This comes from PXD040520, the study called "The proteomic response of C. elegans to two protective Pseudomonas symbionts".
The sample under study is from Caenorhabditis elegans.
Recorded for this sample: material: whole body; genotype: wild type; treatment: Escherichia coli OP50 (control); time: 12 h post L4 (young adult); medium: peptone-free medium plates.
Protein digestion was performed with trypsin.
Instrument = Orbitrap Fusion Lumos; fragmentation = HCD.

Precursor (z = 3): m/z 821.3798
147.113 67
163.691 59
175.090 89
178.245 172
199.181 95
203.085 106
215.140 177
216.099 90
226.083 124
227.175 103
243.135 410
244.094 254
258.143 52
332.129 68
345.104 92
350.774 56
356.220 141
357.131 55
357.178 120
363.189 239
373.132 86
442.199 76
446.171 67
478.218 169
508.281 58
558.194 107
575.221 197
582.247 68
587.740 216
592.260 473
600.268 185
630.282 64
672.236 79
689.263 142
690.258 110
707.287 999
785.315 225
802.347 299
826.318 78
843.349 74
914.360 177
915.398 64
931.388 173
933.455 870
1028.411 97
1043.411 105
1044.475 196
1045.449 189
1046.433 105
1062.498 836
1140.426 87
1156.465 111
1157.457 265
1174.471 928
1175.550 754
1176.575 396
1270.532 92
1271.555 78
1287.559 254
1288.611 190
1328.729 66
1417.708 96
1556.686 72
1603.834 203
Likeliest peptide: MAENENLENEILEILDNDSEK
Confidence: confident, 99%
Other possibilities: none in contention
PTMs: none
Share of listed intensity explained: 71%
Bonds covered: 17 of 20
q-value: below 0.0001
Precursor neutral mass: 2461.118 Da
Order not shown by the fragments: M1-A2, S19-E20
Fragment matches: 147.11 is y1, 175.09 is a2, 199.18 is internal-IL-CO, 203.09 is b2, 215.14 is internal-LE-CO, 216.10 is internal-EN-CO, 226.08 is internal-EN-H2O, 227.18 is internal-IL, 243.14 is internal-LE, 244.09 is internal-EN, 258.14 is y2-H2O, 332.13 is b3, 345.10 is internal-DND, 356.22 is internal-EIL, 357.18 is internal-ENL, 363.19 is y3, 446.17 is b4, 478.22 is y4, 558.19 is b5-NH3, 575.22 is b5, 592.26 is y5, 672.24 is b6-NH3, 689.26 is b6, 690.26 is y6-NH3, 707.29 is y6, 785.32 is b7-NH3, 802.35 is b7, 914.36 is b8-NH3, 931.39 is b8, 933.46 is y8, 1028.41 is b9-NH3, 1062.50 is y9, 1156.47 is b10-H2O, 1157.46 is b10-NH3, 1174.47 is b10, 1270.53 is b11-NH3, 1287.56 is b11, 1417.71 is y12